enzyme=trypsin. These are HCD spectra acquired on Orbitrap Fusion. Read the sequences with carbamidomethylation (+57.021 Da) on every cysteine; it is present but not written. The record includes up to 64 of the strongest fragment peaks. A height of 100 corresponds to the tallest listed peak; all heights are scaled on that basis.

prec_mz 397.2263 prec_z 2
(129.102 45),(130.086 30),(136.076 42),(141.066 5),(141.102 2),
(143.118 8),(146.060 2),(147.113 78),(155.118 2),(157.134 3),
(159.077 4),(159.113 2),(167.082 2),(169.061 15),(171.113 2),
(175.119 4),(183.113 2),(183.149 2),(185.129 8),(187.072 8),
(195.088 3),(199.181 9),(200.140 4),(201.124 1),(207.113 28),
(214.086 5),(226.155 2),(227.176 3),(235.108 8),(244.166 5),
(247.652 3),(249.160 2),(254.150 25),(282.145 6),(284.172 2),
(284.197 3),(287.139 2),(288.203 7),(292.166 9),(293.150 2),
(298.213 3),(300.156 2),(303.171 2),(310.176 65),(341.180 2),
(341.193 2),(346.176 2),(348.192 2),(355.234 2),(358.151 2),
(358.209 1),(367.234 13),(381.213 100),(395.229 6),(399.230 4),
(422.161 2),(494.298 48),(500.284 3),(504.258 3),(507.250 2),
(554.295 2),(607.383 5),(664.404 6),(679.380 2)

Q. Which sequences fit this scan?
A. EGIIAYK
Match probability: 99%

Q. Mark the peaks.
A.
y1	147.113
y2	310.176
y3	381.213
y4	494.298
y4++	247.652
y5	607.383
y6	664.404
b2	187.072
b3	300.156
y1-H2O	129.102
y1-NH3	130.086
y2-H2O	292.166
y2-NH3	293.150
b2-H2O	169.061
b3-H2O	282.145
b4-H2O	395.229
a2	159.077
internal GI-CO	143.118
internal IA-CO	157.134
internal GI	171.113
internal IA	185.129
internal II-CO	199.181
internal AY-CO	207.113
internal II	227.176
internal AY	235.108
internal GII	284.197
internal IIA	298.213
internal IAY	348.192
internal GIIA	355.234
immonium Y	136.076

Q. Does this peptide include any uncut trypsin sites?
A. None were missed.